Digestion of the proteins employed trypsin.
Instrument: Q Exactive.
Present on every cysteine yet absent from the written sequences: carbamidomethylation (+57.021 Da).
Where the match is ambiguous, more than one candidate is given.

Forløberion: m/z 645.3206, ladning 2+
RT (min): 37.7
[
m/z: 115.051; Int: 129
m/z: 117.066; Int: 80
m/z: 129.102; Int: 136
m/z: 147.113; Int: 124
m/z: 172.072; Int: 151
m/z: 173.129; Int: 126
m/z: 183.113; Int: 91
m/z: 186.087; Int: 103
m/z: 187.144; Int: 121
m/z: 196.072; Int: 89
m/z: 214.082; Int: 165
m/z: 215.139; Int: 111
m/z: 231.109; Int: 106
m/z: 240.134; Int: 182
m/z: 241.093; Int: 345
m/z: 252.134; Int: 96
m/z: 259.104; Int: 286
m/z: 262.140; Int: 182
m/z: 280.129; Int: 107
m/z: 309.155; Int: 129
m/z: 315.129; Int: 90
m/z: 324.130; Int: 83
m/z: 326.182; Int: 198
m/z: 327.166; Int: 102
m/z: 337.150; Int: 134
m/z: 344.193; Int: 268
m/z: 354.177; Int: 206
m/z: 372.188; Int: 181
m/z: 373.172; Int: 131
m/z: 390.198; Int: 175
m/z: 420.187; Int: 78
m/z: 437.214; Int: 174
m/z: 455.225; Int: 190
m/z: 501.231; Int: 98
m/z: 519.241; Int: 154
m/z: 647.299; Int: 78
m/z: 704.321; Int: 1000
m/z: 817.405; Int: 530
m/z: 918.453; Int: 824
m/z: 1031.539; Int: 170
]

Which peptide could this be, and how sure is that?
GGGSLTLGQEQDK
Match confidence: 99%
Competing matches: none

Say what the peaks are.
147.113 y1+, 262.140 y2+, 390.198 y3+, 519.241 y4+, 647.299 y5+, 704.321 y6+, 817.405 y7+, 918.453 y8+, 1031.539 y9+, 115.051 b2+, 172.072 b3+, 259.104 b4+, 372.188 b5+, 129.102 y1-H2O+, 373.172 y3-NH3+, 501.231 y4-H2O+, 241.093 b4-H2O+, 354.177 b5-H2O+, 455.225 b6-H2O+, 231.109 a4+, 344.193 a5+, 186.087 internal-GQ, 187.144 internal-LT-CO, 215.139 internal-LT, 315.129 internal-GQE